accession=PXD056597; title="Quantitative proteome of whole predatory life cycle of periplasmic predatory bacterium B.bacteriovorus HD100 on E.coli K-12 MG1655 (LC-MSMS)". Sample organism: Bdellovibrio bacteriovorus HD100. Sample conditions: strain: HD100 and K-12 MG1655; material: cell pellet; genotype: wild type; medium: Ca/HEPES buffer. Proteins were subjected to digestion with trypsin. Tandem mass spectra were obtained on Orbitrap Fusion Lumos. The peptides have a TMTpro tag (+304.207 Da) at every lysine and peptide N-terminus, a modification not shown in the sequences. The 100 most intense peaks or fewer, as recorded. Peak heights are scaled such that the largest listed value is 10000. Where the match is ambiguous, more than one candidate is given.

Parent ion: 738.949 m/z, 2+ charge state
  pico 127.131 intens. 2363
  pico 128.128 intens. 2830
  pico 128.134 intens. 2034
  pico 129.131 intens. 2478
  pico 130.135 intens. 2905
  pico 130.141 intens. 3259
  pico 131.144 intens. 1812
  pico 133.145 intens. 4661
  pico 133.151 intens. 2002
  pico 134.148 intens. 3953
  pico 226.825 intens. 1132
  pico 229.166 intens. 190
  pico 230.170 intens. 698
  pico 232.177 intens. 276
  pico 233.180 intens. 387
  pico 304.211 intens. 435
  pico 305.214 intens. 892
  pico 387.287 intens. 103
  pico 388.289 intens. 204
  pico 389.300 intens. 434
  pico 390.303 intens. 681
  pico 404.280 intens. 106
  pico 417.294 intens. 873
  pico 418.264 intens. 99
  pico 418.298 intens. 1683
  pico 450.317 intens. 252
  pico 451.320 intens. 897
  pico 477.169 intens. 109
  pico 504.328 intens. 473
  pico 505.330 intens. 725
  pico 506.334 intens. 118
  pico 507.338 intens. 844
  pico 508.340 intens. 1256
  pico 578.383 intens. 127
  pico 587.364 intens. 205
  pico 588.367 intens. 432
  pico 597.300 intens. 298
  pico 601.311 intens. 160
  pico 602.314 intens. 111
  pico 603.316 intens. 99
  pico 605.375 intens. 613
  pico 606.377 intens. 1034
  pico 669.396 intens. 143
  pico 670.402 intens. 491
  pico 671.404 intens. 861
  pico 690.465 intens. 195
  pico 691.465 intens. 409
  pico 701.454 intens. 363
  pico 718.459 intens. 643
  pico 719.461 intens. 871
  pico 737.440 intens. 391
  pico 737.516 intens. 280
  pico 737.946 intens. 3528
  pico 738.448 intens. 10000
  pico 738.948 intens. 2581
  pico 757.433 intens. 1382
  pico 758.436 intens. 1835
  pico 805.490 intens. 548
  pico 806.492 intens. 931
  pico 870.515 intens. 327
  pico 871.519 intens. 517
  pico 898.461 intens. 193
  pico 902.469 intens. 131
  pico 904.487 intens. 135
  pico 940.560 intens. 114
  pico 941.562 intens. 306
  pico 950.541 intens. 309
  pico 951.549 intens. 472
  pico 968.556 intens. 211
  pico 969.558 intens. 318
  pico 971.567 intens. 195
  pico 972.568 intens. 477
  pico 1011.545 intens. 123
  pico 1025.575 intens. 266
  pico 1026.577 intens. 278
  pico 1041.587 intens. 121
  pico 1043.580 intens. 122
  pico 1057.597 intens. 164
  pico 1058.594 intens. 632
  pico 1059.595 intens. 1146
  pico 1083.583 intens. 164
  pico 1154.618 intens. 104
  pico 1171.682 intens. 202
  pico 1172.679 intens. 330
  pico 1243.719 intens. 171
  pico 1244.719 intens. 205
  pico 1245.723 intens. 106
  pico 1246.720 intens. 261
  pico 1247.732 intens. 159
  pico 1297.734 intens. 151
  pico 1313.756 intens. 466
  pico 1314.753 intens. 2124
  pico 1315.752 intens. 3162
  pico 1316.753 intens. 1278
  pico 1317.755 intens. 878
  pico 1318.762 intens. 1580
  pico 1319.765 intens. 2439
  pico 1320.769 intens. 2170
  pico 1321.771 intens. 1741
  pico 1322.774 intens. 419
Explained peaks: 451.320 y1+ +K; 508.340 y2+ +G; 671.404 y3+ +Y; 758.436 y4+ +S; 871.519 y5+ +I; 972.568 y6+ +T; 1059.595 y7+ +S; 418.298 b1+ +L; 505.330 b2+ +S; 606.377 b3+ +T; 719.461 b4+ +I; 806.492 b5+ +S; 969.558 b6+ +Y; 1026.577 b7+ +G; 1041.587 y7-H2O+; 588.367 b3-H2O+; 701.454 b4-H2O+; 951.549 b6-H2O+; 390.303 a1+; 578.383 a3+; 691.465 a4+; 941.562 a6+; 738.948 prec++; 305.214 whole tag; 127.131 tag reporter; 128.128 tag reporter; 128.134 tag reporter; 129.131 tag reporter; 130.135 tag reporter; 130.141 tag reporter; 131.144 tag reporter; 133.145 tag reporter; 133.151 tag reporter; 134.148 tag reporter; 506.334 b2+ M+1
Ranked matches:
  LSTISYGK [99%]
Modifications: only the fixed ones
Elemental formula: C55[13C]14H115N11[15N]4O19
Theoretical neutral mass: 1475.8845 Da
Share of listed intensity explained: 50%
Cleavages seen: 7 of 7
Protein match: Peptidoglycan-associated lipoprotein (pal, Q6MQ51)
Protein positions: 136-143
Organism: Bdellovibrio bacteriovorus
Measured neutral mass: 1475.883 Da
Order taken from the database: none